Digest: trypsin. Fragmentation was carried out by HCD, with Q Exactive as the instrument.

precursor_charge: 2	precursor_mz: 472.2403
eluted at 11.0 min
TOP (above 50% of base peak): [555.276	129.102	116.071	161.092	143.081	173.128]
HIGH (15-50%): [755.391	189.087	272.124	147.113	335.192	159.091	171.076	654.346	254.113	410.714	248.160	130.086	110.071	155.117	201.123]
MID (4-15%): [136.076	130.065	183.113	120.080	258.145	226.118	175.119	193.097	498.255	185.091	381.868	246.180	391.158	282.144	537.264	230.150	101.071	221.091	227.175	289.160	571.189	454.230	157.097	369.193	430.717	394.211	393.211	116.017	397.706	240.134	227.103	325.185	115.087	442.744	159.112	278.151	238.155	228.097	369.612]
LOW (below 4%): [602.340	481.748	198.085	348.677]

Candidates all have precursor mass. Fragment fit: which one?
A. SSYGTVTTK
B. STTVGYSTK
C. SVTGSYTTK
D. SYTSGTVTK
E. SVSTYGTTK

It's B: STTVGYSTK. The b and y ions that match come to 2 for A, 8 for B, 2 for C, 2 for D and 2 for E.

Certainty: 0.99
Fragment assignments: y1 (147.11); y2 (248.16); y3 (335.19); y4 (498.26); y5 (555.28); y6 (654.35); y7 (755.39); b2 (189.09); y1-H2O (129.10); y1-NH3 (130.09); y2-H2O (230.15); y5-H2O (537.26); y7-H2O(2+) (369.19); b2-H2O (171.08); b3-H2O (272.12); a2 (161.09); VG internal (157.10); TV-CO internal (173.13); TV-H2O internal (183.11); GY-CO internal (193.10); TV internal (201.12); GY internal (221.09); TVG-H2O internal (240.13); TVG internal (258.15); immonium Y (136.08)